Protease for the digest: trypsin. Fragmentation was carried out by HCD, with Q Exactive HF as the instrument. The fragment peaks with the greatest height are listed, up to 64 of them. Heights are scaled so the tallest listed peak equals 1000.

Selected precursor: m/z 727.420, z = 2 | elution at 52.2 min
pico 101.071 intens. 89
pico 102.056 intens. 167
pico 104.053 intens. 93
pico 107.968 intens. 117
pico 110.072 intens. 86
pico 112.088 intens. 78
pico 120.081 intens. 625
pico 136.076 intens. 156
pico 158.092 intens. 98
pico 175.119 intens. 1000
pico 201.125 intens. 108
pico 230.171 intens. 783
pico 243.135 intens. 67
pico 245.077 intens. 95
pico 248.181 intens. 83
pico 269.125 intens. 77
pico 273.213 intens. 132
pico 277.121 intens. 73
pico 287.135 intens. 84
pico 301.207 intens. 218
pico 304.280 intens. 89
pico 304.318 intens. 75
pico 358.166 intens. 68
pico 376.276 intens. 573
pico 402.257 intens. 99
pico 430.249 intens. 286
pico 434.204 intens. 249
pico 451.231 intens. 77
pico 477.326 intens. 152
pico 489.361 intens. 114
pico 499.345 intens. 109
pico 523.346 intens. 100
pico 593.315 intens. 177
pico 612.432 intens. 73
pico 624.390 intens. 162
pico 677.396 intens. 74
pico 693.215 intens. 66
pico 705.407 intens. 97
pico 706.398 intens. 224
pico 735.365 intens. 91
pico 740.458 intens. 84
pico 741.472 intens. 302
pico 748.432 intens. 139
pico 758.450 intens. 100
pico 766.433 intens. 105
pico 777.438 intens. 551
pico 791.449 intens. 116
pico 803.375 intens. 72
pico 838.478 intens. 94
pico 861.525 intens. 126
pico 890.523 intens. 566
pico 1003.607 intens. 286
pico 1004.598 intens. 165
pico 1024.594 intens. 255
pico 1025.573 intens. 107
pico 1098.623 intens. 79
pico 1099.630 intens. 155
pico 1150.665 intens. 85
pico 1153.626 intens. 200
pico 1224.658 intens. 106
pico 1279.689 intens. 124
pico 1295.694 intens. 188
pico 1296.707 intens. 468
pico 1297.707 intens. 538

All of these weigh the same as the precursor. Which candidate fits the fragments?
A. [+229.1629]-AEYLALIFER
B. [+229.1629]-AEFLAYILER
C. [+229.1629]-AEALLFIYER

[+229.1629]-AEYLALIFER, candidate A.

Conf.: 99%
Identified fragments:
- imm. E, 102.056
- imm. R-NH3, 112.088
- imm. F, 120.081
- imm. Y, 136.076
- y(1)-NH3, 158.092
- y(1), 175.119
- cleaved tag, 230.171
- a(1), 273.213
- int. FE, 277.121
- y(2)-NH3, 287.135
- b(1), 301.207
- a(2), 402.257
- b(2), 430.249
- y(3)-NH3, 434.204
- y(3), 451.231
- b(3), 593.315
- y(5), 677.396
- b(4), 706.398
- y(6), 748.432
- b(5), 777.438
- y(7), 861.525
- b(6), 890.523
- b(7), 1003.607
- y(8), 1024.594
- b(8), 1150.665
- y(9), 1153.626
- b(9), 1279.689